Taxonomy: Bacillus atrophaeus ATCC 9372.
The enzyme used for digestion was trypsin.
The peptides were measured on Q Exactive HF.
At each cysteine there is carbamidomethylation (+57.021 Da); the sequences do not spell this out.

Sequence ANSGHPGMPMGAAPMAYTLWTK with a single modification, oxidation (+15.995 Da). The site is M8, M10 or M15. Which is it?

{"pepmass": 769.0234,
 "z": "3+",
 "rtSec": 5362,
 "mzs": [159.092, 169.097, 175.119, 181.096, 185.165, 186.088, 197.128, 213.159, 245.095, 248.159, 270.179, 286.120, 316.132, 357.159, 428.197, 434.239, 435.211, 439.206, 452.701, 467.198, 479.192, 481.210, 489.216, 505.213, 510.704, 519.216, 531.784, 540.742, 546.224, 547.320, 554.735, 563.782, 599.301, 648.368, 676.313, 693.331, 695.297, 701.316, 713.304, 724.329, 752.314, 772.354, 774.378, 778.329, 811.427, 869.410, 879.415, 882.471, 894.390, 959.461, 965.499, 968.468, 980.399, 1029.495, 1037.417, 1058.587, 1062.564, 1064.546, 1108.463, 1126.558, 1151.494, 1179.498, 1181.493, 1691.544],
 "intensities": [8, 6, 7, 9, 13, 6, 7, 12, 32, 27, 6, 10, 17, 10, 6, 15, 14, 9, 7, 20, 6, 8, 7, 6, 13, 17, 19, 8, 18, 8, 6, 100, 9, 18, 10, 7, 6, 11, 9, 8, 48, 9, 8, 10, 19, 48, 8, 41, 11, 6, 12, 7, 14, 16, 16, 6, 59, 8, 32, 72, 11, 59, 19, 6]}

The site that agrees with y9++ at 563.782, y9 at 1126.558 and b13 at 1179.498 is M15 and not M10. Evidence: y9++ at 563.782, y9 at 1126.558 and b13 at 1179.498. Fits M15. Does not fit M8. The site is M15, and the peptide is written ANSGHPGMPMGAAPM(+15.99)AYTLWTK.

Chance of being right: 99%
Assigned peaks: 159.092 is W immonium, 169.097 is AP internal, 186.088 is b2, 245.095 is PM(+15.99) internal, 248.159 is y2, 286.120 is PGM internal, 316.132 is APM(+15.99) internal, 357.159 is PMGA internal, 428.197 is PMGAA internal, 434.239 is y3, 439.206 is a5, 467.198 is b5, 479.192 is PM(+15.99)AY internal, 510.704 is b11-NH3++, 519.216 is b11++, 531.784 is y9-CH4SO++, 546.224 is b12-NH3++, 547.320 is y4, 554.735 is b12++, 563.782 is y9++, 599.301 is y10++, 648.368 is y5, 752.314 is b8, 811.427 is y6, 882.471 is y7, 965.499 is y8-CH4SO, 980.399 is b10, 1029.495 is y8, 1037.417 is b11, 1062.564 is y9-CH4SO, 1108.463 is b12, 1126.558 is y9, 1179.498 is b13